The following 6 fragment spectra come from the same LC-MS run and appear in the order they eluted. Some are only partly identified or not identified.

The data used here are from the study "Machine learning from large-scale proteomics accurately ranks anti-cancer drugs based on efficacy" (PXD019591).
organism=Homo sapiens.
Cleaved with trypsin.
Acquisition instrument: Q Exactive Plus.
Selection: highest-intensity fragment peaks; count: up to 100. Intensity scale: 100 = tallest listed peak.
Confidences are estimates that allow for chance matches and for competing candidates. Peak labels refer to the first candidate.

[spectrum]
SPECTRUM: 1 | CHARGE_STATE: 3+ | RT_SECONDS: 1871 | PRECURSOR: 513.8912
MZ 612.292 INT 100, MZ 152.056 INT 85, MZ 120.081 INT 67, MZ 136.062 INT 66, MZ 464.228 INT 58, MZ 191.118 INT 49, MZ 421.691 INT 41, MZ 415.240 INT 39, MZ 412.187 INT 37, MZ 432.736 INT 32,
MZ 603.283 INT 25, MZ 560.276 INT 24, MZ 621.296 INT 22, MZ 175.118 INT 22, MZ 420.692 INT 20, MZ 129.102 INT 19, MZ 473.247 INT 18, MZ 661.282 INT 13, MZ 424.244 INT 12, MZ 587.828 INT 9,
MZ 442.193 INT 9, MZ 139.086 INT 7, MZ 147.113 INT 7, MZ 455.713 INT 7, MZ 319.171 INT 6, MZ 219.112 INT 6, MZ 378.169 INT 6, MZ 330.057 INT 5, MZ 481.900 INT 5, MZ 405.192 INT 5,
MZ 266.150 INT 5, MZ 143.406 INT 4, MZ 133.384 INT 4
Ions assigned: {"120.081": "imm. F", "175.118": "y1", "191.118": "a2", "219.112": "b2", "319.171": "y3", "473.247": "y5", "560.276": "y6", "612.292": "y12-98^2", "661.282": "y12^2"}
Rank 1: AFSSRSYT(ph)SGPGSR
P(correct): 25%
Other candidates: AFSSRS(ph)YTSGPGSR (20%); AFSS(ph)RSYTSGPGSR (20%); AFS(ph)SRSYTSGPGSR (20%)

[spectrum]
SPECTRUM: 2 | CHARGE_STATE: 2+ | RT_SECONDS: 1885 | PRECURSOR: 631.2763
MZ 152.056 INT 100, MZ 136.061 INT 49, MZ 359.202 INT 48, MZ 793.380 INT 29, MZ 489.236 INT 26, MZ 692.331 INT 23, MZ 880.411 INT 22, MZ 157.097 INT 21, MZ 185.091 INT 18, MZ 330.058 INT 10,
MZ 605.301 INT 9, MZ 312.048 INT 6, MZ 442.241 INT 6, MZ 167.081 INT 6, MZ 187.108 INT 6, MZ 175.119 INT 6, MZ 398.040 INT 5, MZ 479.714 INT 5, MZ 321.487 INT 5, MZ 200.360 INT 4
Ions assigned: {"157.097": "internal SP-28", "167.081": "internal SP-18", "175.119": "y1", "185.091": "internal SP", "187.108": "b2", "359.202": "y3", "442.241": "y4-98", "489.236": "y9-98^2", "605.301": "y5-98", "692.331": "y6-98", "793.380": "y7-98", "880.411": "y8-98"}
Rank 1: VSPSTSYT(ph)PSR
P(correct): 95%

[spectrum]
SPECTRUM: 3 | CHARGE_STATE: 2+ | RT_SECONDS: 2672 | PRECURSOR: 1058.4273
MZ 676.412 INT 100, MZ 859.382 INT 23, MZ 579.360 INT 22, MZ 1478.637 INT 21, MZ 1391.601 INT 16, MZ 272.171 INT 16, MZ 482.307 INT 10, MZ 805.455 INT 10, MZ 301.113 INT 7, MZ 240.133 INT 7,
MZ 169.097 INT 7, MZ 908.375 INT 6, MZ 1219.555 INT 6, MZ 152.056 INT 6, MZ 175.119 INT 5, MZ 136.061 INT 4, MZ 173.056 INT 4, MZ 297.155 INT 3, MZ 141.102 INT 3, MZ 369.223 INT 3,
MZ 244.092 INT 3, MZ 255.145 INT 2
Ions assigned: {"141.102": "internal PA-28", "169.097": "internal PA", "173.056": "b2", "175.119": "y1", "240.133": "internal PAA", "244.092": "internal DQ", "255.145": "y2-17", "272.171": "y2", "297.155": "internal QPA", "301.113": "b3", "482.307": "y4", "579.360": "y5", "676.412": "y6", "805.455": "y7", "859.382": "y17-98^2", "908.375": "y17^2", "1219.555": "y11-98", "1391.601": "y13-98", "1478.637": "y14-98"}
Rank 1: GDQPAASGDS(ph)DDDEPPPLPR
P(correct): 99%

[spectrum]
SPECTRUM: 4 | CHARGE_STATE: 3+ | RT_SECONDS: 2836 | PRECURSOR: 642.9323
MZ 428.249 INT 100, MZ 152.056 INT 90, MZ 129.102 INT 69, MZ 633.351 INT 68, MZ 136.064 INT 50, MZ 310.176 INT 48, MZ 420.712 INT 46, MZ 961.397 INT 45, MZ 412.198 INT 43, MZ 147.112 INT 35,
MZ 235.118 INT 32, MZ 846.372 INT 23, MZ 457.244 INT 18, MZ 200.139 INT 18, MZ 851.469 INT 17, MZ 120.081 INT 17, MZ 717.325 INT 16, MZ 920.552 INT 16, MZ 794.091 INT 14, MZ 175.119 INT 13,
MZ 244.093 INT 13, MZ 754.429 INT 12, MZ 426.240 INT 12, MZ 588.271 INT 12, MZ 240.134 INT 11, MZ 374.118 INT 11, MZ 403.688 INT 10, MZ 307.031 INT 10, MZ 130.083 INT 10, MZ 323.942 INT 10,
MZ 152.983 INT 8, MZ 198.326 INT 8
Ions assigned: {"120.081": "imm. F", "129.102": "y1-18", "147.112": "y1", "200.139": "b2", "310.176": "y2", "374.118": "internal DEE", "457.244": "y3", "717.325": "y5", "846.372": "y6", "961.397": "y7"}
Rank 1: AKDQNES(ph)LDEEMFYK
P(correct): 99%

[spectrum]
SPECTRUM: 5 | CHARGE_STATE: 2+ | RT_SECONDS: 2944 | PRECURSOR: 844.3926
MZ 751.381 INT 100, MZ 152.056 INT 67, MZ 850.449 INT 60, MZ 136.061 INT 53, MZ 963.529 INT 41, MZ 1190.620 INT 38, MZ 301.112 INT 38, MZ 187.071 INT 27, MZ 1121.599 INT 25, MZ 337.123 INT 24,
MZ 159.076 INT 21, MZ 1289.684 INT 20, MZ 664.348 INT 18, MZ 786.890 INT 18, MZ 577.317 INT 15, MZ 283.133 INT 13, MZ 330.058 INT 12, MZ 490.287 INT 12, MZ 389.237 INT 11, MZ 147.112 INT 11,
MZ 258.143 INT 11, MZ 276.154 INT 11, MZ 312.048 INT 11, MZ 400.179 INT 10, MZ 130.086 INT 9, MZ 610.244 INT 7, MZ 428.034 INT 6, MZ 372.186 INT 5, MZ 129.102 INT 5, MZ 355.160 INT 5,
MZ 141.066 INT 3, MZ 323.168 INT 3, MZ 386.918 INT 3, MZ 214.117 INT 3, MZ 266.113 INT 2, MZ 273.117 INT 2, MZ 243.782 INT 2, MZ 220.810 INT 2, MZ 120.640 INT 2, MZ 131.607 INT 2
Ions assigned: {"129.102": "y1-18", "130.086": "y1-17", "147.112": "y1", "159.076": "a2", "187.071": "b2", "214.117": "internal NV", "258.143": "y2-18", "273.117": "a3", "276.154": "y2", "301.112": "b3", "372.186": "a4", "389.237": "y3", "400.179": "b4", "490.287": "y4", "577.317": "y5", "664.348": "y6", "751.381": "y7", "850.449": "y8", "963.529": "y9", "1121.599": "y11", "1190.620": "y12-98", "1289.684": "y13-98"}
Rank 1: DANVS(ph)GTLVSSSTLEK
P(correct): 99%

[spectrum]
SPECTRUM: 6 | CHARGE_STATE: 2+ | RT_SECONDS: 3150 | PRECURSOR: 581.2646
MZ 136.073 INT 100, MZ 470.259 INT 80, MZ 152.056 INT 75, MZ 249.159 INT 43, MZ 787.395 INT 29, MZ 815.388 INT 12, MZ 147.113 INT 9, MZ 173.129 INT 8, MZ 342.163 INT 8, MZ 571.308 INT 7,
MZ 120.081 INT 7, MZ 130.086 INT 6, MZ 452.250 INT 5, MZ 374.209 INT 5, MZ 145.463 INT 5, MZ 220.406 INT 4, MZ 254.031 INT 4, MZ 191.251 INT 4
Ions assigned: {"120.081": "imm. F", "130.086": "y1-17", "136.073": "imm. Y", "147.113": "y1", "249.159": "a2", "452.250": "y4-18", "470.259": "y4", "571.308": "y5", "787.395": "y7-98"}
Rank 1: YLS(ph)FTPPEK
P(correct): 95%